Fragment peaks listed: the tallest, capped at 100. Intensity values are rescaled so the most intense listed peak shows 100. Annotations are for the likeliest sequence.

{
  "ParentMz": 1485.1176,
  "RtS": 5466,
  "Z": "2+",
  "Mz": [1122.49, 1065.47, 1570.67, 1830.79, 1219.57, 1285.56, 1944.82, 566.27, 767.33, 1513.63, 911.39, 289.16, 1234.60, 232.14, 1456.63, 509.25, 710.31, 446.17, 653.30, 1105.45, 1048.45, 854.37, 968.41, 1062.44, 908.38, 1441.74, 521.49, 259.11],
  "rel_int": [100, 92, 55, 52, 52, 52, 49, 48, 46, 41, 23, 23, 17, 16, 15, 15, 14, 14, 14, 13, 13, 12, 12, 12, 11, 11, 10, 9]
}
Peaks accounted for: 232.14: y2+ +GR | 289.16: y3+ +G | 509.25: y5+ +GY | 566.27: y6+ +G | 653.30: y7+ +S | 710.31: y8+ +G | 767.33: y9+ +G | 854.37: y10+ +S | 911.39: y11+ +G | 968.41: y12+ +G | 1065.47: y13+ +P | 1122.49: y14+ +G | 1285.56: y15+ +Y | 1456.63: y17+ +GN | 1570.67: y19+ +GG | 1830.79: y21+ +PY | 1944.82: y23+ +GG | 259.11: b3+ +SGN | 1513.63: b16+ | 1048.45: y13-NH3+ | 1105.45: y14-NH3+ | 446.17: b5-NH3+
Call: SGNFGGSRN(+0.98)M(+15.99)GGPYGGGNYGPGGSGGSGGYGGR
Match confidence: 60%
Runners-up: SGN(+0.98)FGGSRNM(+15.99)GGPYGGGNYGPGGSGGSGGYGGR, 15%; SGNFGGSRNM(+15.99)GGPYGGGNYGPGGSGGSGGYGGR selected as M+1, 10%
From protein: Heterogeneous nuclear ribonucleoproteins A2/B1 (Hnrnpa2b1, O88569)
Position in protein: 318-350

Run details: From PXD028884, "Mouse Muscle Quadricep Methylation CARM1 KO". The sample comes from Mus musculus. The study asks how loss of the arginine methyltransferase CARM1 in skeletal muscle changes the protein arginine methylome. Quadriceps muscle from mice with a muscle-specific CARM1 knockout and from controls was digested, and methyl peptides were enriched by high pH strong cation exchange and by immunoaffinity purification for monomethyl, asymmetric dimethyl and symmetric dimethyl arginine. Conditions of this sample: material: quadriceps muscle; genotype: CARM1 muscle knockout; extract: monomethyl arginine immunoaffinity enrichment. The enzyme used for digestion was trypsin. Run on Q Exactive HF, fragmented with HCD.